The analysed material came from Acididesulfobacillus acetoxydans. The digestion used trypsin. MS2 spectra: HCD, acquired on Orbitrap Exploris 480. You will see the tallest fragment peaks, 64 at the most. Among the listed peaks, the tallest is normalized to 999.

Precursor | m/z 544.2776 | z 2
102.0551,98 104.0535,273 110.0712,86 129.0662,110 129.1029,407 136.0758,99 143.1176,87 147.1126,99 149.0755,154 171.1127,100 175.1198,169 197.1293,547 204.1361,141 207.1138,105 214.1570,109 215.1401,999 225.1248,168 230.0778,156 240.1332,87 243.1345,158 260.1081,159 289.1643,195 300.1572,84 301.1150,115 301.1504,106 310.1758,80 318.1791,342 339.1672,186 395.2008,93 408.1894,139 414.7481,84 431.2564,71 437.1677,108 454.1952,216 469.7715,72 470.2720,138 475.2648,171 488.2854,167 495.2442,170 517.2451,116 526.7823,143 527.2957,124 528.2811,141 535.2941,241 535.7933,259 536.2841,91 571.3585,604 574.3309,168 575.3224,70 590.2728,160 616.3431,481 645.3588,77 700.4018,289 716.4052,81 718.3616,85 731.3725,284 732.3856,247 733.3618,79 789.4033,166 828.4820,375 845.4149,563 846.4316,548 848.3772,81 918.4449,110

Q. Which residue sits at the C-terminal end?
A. It is lysine (K).

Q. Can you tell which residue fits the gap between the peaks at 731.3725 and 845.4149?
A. The interval measures 114.0424 and matches asparagine (N), residue mass 114.0429.

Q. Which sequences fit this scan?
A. EINDAGGINGK
Certainty: 0.99

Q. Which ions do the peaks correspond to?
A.
mz,ion
215.1401,a2
845.4149,y9
616.3431,y7
129.1029,y1-H2O
318.1791,y3
731.3725,y8
454.1952,b4-H2O
339.1672,b3-H2O
225.1248,b2-H2O
488.2854,y5
243.1345,b2
204.1361,y2
528.2811,y6-NH3
301.1150,int NDA
301.1504,y3-NH3
147.1126,y1
102.0551,a1